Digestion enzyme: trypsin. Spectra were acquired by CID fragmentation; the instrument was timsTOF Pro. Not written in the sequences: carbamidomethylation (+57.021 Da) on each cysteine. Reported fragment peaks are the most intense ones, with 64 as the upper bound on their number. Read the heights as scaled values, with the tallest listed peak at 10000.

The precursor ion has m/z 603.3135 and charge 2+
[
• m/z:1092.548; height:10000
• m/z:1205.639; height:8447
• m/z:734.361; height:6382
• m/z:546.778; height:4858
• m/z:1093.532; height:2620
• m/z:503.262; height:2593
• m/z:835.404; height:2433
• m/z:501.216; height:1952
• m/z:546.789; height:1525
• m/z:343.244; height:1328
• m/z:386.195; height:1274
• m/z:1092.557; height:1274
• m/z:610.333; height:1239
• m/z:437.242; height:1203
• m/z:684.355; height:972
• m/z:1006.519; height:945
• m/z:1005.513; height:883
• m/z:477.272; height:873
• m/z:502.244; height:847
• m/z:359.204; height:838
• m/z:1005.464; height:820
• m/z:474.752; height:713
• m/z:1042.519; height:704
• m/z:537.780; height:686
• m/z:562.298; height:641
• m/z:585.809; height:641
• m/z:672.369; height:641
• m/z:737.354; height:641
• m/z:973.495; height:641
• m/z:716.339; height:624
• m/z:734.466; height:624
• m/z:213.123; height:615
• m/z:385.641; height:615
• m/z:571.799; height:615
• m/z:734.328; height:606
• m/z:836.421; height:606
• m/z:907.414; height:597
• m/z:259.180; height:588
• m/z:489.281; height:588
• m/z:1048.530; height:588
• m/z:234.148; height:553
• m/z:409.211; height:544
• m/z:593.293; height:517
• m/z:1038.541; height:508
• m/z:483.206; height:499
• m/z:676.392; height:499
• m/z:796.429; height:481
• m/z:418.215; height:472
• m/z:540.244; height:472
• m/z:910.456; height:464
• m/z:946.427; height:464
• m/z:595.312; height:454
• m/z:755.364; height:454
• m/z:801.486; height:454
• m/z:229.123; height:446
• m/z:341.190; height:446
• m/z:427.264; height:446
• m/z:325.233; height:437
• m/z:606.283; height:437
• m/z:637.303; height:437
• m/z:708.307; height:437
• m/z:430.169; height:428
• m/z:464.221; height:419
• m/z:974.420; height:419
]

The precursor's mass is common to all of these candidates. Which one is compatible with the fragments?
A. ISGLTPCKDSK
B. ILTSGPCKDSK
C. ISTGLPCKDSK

ISGLTPCKDSK, choice A. Matched b and y ions: 10 for A, 6 for B and 8 for C.

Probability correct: 0.99
Annotated peaks: y2 234.148, y8++ 474.752, y4 477.272, int. PCKD 501.216, y9++ 503.262, y10-H2O++ 537.780, y10++ 546.778, y5 637.303, y6-H2O 716.339, y6 734.361, y7 835.404, y9 1005.513, y9 isotope 1006.519, y10 1092.548, parent 1205.639